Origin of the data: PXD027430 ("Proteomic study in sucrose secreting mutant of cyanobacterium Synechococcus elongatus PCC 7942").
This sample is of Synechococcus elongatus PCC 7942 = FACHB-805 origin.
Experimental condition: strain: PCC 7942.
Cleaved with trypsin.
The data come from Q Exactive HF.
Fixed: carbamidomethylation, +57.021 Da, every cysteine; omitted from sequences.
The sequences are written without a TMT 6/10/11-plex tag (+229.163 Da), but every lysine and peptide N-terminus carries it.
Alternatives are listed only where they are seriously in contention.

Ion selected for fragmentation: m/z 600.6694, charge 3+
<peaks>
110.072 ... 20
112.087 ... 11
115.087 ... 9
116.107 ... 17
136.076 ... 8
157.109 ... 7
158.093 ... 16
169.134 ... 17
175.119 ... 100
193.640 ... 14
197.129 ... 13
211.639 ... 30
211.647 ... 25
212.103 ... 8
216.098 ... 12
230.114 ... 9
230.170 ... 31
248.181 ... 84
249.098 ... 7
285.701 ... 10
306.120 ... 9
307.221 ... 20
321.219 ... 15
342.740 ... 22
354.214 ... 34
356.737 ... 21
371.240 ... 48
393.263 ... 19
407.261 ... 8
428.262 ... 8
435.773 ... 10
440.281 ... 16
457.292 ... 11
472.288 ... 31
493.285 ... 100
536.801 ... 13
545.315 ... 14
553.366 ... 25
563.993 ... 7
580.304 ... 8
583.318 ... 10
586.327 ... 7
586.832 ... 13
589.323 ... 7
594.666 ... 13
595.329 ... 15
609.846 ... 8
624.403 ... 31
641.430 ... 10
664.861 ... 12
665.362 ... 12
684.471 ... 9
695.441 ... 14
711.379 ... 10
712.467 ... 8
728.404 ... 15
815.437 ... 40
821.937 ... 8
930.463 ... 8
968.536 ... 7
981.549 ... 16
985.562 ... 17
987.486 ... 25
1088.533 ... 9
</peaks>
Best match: RALAATGDSQQTPVR
How sure: confident
Close rivals: none
Chemical formula: C72[13C]4H131N24[15N]O25 | Monoisotopic mass: 1798.9852 Da | Precursor mass error: +0.6 ppm | Bond coverage: 11 of 14 | Precursor neutral mass: 1798.986 Da | Residues whose order the peaks leave open: A2-L3, P13-V14
Fragment ions:
- 175.12: y1
- 371.24: y3
- 472.29: y4
- 728.40: y6
- 815.44: y7
- 930.46: y8
- 987.49: y9
- 1088.53: y10
- 193.64: b1++
- 285.70: b3++
- 641.43: b4
- 321.22: b4++
- 712.47: b5
- 356.74: b5++
- 407.26: b6++
- 435.77: b7++
- 985.56: b8
- 493.29: b8++
- 536.80: b9++
- 664.86: b11++
- 157.11: y1-H2O
- 158.09: y1-NH3
- 354.21: y3-NH3
- 583.32: y5-NH3
- 711.38: y6-NH3
- 440.28: b2-NH3
- 553.37: b3-NH3
- 624.40: b4-NH3
- 695.44: b5-NH3
- 968.54: b8-NH3
- 684.47: a5
- 594.67: prec-H2O+++
- 169.13: int PV-CO
- 197.13: int PV
- 212.10: int QT-H2O
- 216.10: int SQ
- 230.11: int QT
- 112.09: immonium R-NH3
- 230.17: tag ion
- 665.36: b11++ iso1